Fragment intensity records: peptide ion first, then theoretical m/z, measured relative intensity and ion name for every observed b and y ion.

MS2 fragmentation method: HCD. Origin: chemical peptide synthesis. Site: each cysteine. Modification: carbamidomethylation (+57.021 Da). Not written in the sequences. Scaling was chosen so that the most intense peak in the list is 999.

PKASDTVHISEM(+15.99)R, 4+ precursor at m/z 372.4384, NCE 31
175.119; 369 <y1+>
192.616; 43 <b4++>
226.155; 369 <b2+>
250.129; 130 <b5++>
279.480; 109 <b8+++>
297.192; 174 <b3+>
300.653; 43 <b6++>
322.154; 348 <y2+>
346.186; 43 <b10+++>
384.224; 174 <b4+>
394.690; 652 <y6++>
418.717; 543 <b8++>
438.212; 43 <b12+++>
444.224; 174 <y7++>
451.197; 217 <y3+>
494.748; 109 <y8++>
499.251; 109 <b5+>
518.775; 65 <b10++>
538.229; 999 <y4+>
552.261; 43 <y9++>
583.296; 109 <b11++>
595.777; 43 <y10++>
600.299; 217 <b6+>
651.313; 391 <y5+>
699.367; 478 <b7+>
788.372; 109 <y6+>
836.426; 43 <b8+>

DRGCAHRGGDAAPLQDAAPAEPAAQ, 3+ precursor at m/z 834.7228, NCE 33
147.076; 480 <y1+>
218.114; 519 <y2+>
272.135; 30 <b2+>
289.151; 80 <y3+>
386.203; 779 <y4+>
484.217; 30 <b9++>
515.246; 20 <y5+>
541.731; 320 <b10++>
577.249; 60 <b11++>
612.768; 260 <b12++>
661.294; 10 <b13++>
683.336; 100 <y7+>
697.283; 20 <b6+>
717.836; 120 <b14++>
754.373; 10 <y8+>
781.866; 150 <b15++>
839.379; 999 <b16++>
853.385; 50 <b7+>
874.898; 300 <b17++>
910.406; 729 <b8+>
958.943; 30 <b19++>
967.427; 30 <b9+>
994.461; 140 <b20++>
1058.983; 579 <b21++>
1082.454; 90 <b10+>
1143.027; 100 <b23++>
1178.546; 70 <b24++>
1224.529; 10 <b12+>

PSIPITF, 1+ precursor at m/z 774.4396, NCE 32
166.086; 40 <y1+>
185.092; 260 <b2+>
267.134; 739 <y2+>
298.176; 210 <b3+>
380.218; 60 <y3+>
395.229; 250 <b4+>
477.271; 999 <y4+>
508.313; 60 <b5+>
590.355; 130 <y5+>
609.361; 50 <b6+>

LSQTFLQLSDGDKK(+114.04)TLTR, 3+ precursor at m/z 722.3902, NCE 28
175.119; 30 <y1+>
201.123; 130 <b2+>
276.167; 20 <y2+>
329.182; 40 <b3+>
430.230; 60 <b4+>
430.769; 40 <y6++>
488.283; 30 <y7++>
490.298; 60 <y4+>
516.793; 140 <y8++>
574.307; 50 <y9++>
577.298; 30 <b5+>
617.823; 240 <y10++>
674.365; 330 <y11++>
690.382; 30 <b6+>
732.436; 70 <y5+>
738.394; 380 <y12++>
794.936; 749 <y13++>
818.441; 30 <b7+>
860.531; 70 <y6+>
868.471; 769 <y14++>
918.994; 999 <y15++>
983.024; 380 <y16++>
1026.540; 519 <y17++>
1032.580; 110 <y8+>
1147.607; 60 <y9+>
1234.639; 170 <y10+>
1347.723; 110 <y11+>
1475.781; 50 <y12+>

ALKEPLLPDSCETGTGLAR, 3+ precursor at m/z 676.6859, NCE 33
175.119; 140 <y1+>
185.128; 50 <b2+>
246.156; 100 <y2+>
313.223; 80 <b3+>
359.240; 40 <y3+>
416.262; 250 <y4+>
442.266; 290 <b4+>
482.729; 20 <y9++>
517.309; 200 <y5+>
526.245; 10 <y10++>
539.319; 40 <b5+>
574.331; 759 <y6+>
632.285; 829 <y12++>
652.403; 330 <b6+>
675.378; 999 <y7+>
688.827; 60 <y13++>
765.487; 609 <b7+>
793.896; 50 <y15++>
804.421; 619 <y8+>
964.452; 270 <y9+>
977.567; 20 <b9+>
1051.484; 440 <y10+>
1064.599; 10 <b10+>
1166.511; 300 <y11+>
1263.563; 330 <y12+>

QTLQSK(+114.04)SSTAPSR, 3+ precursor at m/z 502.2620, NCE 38
175.119; 200 <y1+>
180.106; 120 <y3++>
230.114; 90 <b2+>
262.151; 100 <y2+>
343.198; 110 <b3+>
359.204; 999 <y3+>
430.241; 579 <y4+>
471.256; 20 <b4+>
474.249; 20 <y8++>
517.765; 20 <y9++>
531.289; 589 <y5+>
573.791; 10 <b10++>
618.321; 639 <y6+>
705.353; 969 <y7+>
947.490; 40 <y8+>
1034.522; 100 <y9+>

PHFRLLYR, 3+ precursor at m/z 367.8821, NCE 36
175.119; 999 <y1+>
226.137; 10 <y3++>
235.119; 290 <b2+>
269.648; 30 <b4++>
338.182; 270 <y2+>
360.729; 110 <y5++>
434.264; 819 <y6++>
451.266; 280 <y3+>
502.793; 559 <y7++>
538.288; 60 <b4+>
564.350; 519 <y4+>
651.373; 40 <b5+>
720.452; 10 <y5+>
867.520; 10 <y6+>

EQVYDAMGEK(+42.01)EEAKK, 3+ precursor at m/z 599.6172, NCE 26
147.113; 20 <y1+>
258.108; 70 <b2+>
275.208; 20 <y2+>
346.245; 20 <y3+>
357.177; 10 <b3+>
475.287; 20 <y4+>
480.753; 60 <y8++>
546.274; 100 <y9++>
581.792; 240 <y10++>
604.330; 20 <y5+>
639.306; 500 <y11++>
720.837; 999 <y12++>
770.372; 559 <y13++>
774.436; 30 <y6+>
903.478; 20 <y7+>
960.500; 120 <y8+>
1091.540; 40 <y9+>
1162.577; 20 <y10+>
1277.604; 20 <y11+>

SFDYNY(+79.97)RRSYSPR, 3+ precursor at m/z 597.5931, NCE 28
175.119; 42 <y1+>
235.108; 197 <b2+>
272.172; 56 <y2+>
350.135; 155 <b3+>
522.267; 28 <y4+>
582.769; 84 <y8++>
591.740; 99 <b8++>
609.299; 84 <y5+>
639.791; 281 <y9++>
721.322; 338 <y10++>
760.304; 42 <b11++>
778.836; 999 <y11++>
852.370; 70 <y12++>

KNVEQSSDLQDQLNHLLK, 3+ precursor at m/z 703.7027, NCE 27
147.113; 600 <y1+>
243.145; 100 <b2+>
260.197; 500 <y2+>
342.214; 250 <b3+>
343.677; 50 <b6++>
373.281; 250 <y3+>
433.266; 200 <y7++>
444.707; 200 <b8++>
471.256; 250 <b4+>
490.780; 300 <y8++>
501.249; 150 <b9++>
510.340; 250 <y4+>
554.809; 150 <y9++>
565.278; 150 <b10++>
599.315; 200 <b5+>
611.351; 400 <y10++>
622.791; 150 <b11++>
624.383; 450 <y5+>
686.347; 150 <b6+>
686.821; 150 <b12++>
712.381; 100 <y12++>
737.467; 400 <y6+>
743.363; 100 <b13++>
755.897; 350 <y13++>
773.379; 100 <b7+>
819.926; 150 <y14++>
865.525; 200 <y7+>
868.914; 400 <b15++>
884.447; 450 <y15++>
888.406; 999 <b8+>
925.456; 650 <b16++>
933.981; 350 <y16++>
980.552; 749 <y8+>
981.998; 699 <b17++>
991.003; 949 <y17++>
1001.490; 450 <b9+>
1108.611; 250 <y9+>
1129.548; 150 <b10+>
1244.575; 100 <b11+>

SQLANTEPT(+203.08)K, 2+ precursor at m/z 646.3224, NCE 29
147.113; 40 <y1+>
216.098; 999 <b2+>
329.182; 340 <b3+>
400.219; 120 <b4+>
548.293; 50 <y3+>
615.310; 50 <b6+>
744.352; 210 <b7+>
892.426; 120 <y6+>
963.463; 160 <y7+>
1076.547; 190 <y8+>

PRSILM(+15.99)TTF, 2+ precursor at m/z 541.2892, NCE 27
166.086; 999 <y1+>
254.161; 24 <b2+>
267.134; 770 <y2+>
357.702; 289 <b6++>
368.182; 120 <y3+>
408.226; 193 <b7++>
454.277; 48 <b4+>
458.750; 277 <b8++>
515.217; 36 <y4+>
567.361; 180 <b5+>
714.397; 842 <b6+>
741.385; 36 <y6+>
815.444; 698 <b7+>
916.492; 554 <b8+>